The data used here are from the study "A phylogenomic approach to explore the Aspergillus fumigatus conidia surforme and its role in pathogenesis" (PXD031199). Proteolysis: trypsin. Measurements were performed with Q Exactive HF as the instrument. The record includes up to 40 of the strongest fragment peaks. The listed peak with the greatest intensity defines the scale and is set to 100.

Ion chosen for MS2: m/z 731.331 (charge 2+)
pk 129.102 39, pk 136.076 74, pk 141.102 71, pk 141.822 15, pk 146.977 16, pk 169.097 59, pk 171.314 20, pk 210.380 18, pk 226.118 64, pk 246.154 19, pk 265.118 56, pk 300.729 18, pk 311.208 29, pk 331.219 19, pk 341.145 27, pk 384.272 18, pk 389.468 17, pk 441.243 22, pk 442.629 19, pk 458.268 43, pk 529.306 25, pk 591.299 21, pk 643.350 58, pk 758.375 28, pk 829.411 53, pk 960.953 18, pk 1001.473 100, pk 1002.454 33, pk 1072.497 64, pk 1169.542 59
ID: YEPAGDADNAPVSR
Confidence: 0.99
Close rivals: none close
Mods: none
Calculated mass: 1460.6532 Da
Bonds covered: 7 of 13
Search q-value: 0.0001
Precursor neutral mass: 1460.647 Da
Residues the ladder does not order: Y1-E2, A4-D6, P11-R14
Fragment assignments: immonium Y (136.08) | int PA-CO (141.10) | int PAG (226.12) | y11 (1072.50) | int PA (169.10) | y12 (1169.54) | y6 (643.35) | a2 (265.12) | y8 (829.41) | y4 (458.27) | y7 (758.38) | int PAGD (341.15) | y5 (529.31) | y4-NH3 (441.24)